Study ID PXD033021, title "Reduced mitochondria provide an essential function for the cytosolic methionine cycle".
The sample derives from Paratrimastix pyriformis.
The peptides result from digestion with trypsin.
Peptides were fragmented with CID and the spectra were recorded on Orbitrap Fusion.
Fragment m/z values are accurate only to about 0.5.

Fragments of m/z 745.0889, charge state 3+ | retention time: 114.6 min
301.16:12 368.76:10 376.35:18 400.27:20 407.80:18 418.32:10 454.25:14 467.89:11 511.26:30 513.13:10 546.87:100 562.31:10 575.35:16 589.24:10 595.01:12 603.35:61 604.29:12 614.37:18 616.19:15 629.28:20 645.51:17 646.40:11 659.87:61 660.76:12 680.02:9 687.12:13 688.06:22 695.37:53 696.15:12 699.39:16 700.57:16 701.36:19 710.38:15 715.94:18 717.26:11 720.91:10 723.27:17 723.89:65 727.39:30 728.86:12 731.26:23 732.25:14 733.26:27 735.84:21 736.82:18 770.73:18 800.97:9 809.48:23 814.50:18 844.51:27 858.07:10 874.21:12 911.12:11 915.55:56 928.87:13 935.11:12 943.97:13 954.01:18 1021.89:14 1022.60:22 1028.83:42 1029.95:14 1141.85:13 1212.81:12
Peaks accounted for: y6+ at 731.26 | y7+ at 844.51 | y8+ at 915.55 | y9+ at 1028.83 | y10+ at 1141.85 | y11+ at 1212.81 | b4+ at 699.39 | b8++ at 546.87 | b9++ at 603.35 | b10++ at 659.87 | b11++ at 695.37 | b13++ at 809.48 | y16++ or b14++ at 874.21 | y6+ 13C at 732.25 | y9+ 13C at 1029.95
Proposed sequence: [+229.1629]-EQIVAHNALLALDEQALR
Conf.: 0.99
Calculated monoisotopic mass: 2232.2429 Da
Precursor error: +0.9 ppm
Matched intensity: 40%
Bonds covered: 8 of 17
Taxon: Paratrimastix pyriformis
Precursor neutral mass: 2232.245 Da
Order taken from the database: E1-V4, A5-N7, E14-R18